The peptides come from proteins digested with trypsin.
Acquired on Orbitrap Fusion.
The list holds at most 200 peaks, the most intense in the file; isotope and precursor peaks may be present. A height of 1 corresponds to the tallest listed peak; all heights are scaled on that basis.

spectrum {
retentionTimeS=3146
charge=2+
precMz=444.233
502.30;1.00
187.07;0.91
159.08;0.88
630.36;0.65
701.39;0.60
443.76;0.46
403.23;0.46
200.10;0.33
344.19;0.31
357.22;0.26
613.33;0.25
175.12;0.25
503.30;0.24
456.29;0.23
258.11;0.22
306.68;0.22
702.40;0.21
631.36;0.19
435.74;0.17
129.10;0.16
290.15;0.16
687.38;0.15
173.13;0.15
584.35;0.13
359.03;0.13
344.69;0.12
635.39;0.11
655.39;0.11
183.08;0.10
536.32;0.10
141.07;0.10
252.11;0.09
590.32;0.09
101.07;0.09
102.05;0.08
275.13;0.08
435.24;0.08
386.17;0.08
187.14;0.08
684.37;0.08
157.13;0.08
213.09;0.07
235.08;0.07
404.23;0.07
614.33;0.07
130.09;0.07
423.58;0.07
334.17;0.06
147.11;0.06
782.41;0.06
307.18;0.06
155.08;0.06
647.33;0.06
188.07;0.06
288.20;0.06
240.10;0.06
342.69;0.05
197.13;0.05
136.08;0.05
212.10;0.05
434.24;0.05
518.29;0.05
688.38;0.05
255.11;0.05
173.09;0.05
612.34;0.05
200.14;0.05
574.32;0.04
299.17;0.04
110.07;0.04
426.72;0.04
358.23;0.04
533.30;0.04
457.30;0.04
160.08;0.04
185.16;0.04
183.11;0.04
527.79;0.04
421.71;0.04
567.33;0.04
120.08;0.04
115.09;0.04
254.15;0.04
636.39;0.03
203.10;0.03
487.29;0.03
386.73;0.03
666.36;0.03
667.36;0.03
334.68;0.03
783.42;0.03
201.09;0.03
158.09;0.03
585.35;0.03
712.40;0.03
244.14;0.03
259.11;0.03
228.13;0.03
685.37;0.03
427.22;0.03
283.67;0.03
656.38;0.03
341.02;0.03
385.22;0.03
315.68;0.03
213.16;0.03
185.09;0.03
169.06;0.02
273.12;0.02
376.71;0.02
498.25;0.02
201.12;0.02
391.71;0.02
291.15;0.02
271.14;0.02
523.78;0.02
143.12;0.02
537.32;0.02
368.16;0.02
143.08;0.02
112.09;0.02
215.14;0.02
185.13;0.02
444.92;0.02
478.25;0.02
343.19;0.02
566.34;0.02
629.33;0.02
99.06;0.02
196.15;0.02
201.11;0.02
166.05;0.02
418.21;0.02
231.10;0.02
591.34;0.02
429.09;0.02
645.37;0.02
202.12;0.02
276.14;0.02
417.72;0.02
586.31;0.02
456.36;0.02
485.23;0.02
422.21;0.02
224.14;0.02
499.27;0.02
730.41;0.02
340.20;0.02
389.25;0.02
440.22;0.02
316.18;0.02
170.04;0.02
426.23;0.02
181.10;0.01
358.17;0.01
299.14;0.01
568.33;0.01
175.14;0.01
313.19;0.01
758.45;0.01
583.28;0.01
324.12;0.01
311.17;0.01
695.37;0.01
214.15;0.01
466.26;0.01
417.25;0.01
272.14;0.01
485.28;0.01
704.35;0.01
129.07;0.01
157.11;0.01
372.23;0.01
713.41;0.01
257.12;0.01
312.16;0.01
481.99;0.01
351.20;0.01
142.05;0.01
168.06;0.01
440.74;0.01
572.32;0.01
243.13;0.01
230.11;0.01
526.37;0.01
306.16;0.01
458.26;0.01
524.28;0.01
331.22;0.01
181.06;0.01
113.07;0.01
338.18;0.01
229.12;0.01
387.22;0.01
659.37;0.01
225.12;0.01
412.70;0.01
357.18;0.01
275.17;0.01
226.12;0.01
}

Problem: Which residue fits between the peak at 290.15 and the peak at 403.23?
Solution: The separation is 113.08, consistent with leucine or isoleucine (L/I) at residue mass 113.08.

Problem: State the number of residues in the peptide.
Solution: 8 amino acid residues.

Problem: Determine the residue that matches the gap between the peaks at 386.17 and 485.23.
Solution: The spacing comes out at 99.06. That corresponds to valine (V), residue mass 99.07.

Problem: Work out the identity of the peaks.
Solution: y(1)+ +R = 175.12; y(2)+ +S(+27.99) = 290.15; y(3)+ +I = 403.23; y(4)+ +V = 502.30; y(5)+ +Q = 630.36; y(5)++ = 315.68; y(6)+ +A = 701.39; y(6)++ = 351.20; b(2)+ +DA = 187.07; b(3)+ +A = 258.11; b(4)+ +Q = 386.17; b(5)+ +V = 485.23; y(1)-H2O+ = 157.11; y(1)-NH3+ = 158.09; y(2)-H2O+ = 272.14; y(2)-NH3+ = 273.12; y(3)-H2O+ = 385.22; y(5)-H2O+ = 612.34; y(5)-NH3+ = 613.33; y(5)-H2O++ = 306.68; y(6)-NH3+ = 684.37; y(6)-NH3++ = 342.69; b(2)-H2O+ = 169.06; b(3)-H2O+ = 240.10; b(4)-H2O+ = 368.16; a(2)+ = 159.08; a(3)+ = 230.11; a(4)+ = 358.17; int. AA-CO = 115.09; int. AA = 143.08; int. VI-CO = 185.16; int. AQ = 200.10; int. QV-CO = 200.14; int. IS(+27.99)-CO = 201.12; int. VI = 213.16; int. QV = 228.13; int. IS(+27.99) = 229.12; int. AAQ = 271.14; int. AQV = 299.17; immonium Q = 101.07; immonium R-NH3 = 112.09; a(2)+ M+1 = 160.08; b(2)+ M+1 = 188.07; int. AQ M+1 = 201.11; b(3)+ M+1 = 259.11; y(2)+ M+1 = 291.15; y(5)-H2O++ M+1 = 307.18; y(5)++ M+1 = 316.18; y(6)-NH3++ M+1 = 343.19; y(3)+ M+1 = 404.23; y(4)+ M+1 = 503.30; y(5)-NH3+ M+1 = 614.33; y(5)+ M+1 = 631.36; y(6)-NH3+ M+1 = 685.37; y(6)+ M+1 = 702.40

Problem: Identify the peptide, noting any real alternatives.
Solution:
1) DAAQVIS(+27.99)R - 90%